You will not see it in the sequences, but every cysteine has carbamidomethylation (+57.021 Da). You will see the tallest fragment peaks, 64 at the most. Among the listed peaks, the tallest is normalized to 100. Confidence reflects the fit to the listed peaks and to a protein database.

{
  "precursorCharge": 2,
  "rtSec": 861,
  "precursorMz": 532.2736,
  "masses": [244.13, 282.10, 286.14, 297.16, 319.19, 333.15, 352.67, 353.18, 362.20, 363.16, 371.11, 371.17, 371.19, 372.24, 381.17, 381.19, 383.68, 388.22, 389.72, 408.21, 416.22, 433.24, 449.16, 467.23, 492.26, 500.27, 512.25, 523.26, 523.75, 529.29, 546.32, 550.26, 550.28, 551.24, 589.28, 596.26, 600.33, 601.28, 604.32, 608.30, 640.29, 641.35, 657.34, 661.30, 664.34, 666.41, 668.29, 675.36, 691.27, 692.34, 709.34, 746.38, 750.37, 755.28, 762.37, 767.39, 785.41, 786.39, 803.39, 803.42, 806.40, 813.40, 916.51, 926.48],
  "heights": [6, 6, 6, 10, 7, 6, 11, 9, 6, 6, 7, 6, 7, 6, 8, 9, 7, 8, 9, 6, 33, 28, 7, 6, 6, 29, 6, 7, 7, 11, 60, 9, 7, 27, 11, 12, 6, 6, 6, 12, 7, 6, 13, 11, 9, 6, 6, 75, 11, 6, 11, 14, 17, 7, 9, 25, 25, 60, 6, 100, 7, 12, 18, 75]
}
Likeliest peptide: M[Oxidation]IQELNTAK (0.99)
Molecular formula: C44H78N12O16S; Monoisotopic mass: 1062.5379 Da; Explained intensity: 45%; Protein match: Apolipoprotein A-I-like (LOC116042665, A0A8D0A1Z6); Residues: 116-124; Precursor neutral mass: 1062.533 Da; Residues the ladder does not order: T7-K9
Fragment assignments: 319.19 = y3 +TAK; 433.24 = y4 +N; 546.32 = y5 +L; 675.36 = y6 +E; 803.42 = y7 +Q; 916.51 = y8 +I; 529.29 = y5-NH3; 785.41 = y7-H2O; 786.39 = y7-NH3; 371.17 = b3-H2O; 500.27 = prec-CH4SO²⁺; 523.75 = prec-NH3²⁺; 353.18 = int IQE-H2O; 371.19 = int IQE

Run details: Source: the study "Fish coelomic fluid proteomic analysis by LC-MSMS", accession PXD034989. Digestion of the proteins employed trypsin. Analysis was carried out on timsTOF Pro.